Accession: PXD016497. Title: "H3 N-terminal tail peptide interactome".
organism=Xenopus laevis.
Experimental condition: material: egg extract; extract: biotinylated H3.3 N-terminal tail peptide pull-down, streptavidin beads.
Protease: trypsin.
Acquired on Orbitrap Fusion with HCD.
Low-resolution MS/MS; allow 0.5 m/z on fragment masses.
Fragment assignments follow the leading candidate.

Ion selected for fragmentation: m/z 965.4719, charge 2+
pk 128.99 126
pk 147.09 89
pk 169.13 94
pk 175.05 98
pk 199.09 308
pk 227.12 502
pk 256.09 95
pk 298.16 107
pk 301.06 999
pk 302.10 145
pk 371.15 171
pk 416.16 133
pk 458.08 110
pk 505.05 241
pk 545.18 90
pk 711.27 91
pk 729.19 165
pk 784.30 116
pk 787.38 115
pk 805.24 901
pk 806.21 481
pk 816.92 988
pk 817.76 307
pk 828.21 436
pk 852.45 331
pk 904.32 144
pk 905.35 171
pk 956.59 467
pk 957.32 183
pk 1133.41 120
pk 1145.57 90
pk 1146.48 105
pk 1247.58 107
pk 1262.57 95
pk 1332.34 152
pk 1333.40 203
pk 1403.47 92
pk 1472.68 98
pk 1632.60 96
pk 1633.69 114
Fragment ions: 301.06 is y3, 816.92 is y15^2+, 805.24 is y7, 227.12 is b2, 806.21 is y7 M+1, 956.59 is prec-H2O^2+, 852.45 is y16^2+, 199.09 is a2, 957.32 is prec-NH3^2+, 904.32 is y8, 416.16 is y4, 128.99 is y1-H2O, 1133.41 is y10, 1633.69 is y15 M+1, 298.16 is b3, 1632.60 is y15, 1262.57 is y11, 545.18 is y5, 147.09 is y1
Plausible peptides:
  LIAPGTDETQVPYEDPGK 99%
Modifications: none
Chemical formula: C85H132N20O31
Monoisotopic mass: 1928.9367 Da
Precursor error: -3.9 ppm
Matched intensity: 66%
Cleavages seen: 10 of 17
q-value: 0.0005
Order not fixed by the main ion series: P4-D7, T9-Q10, P12-Y13, P16-G17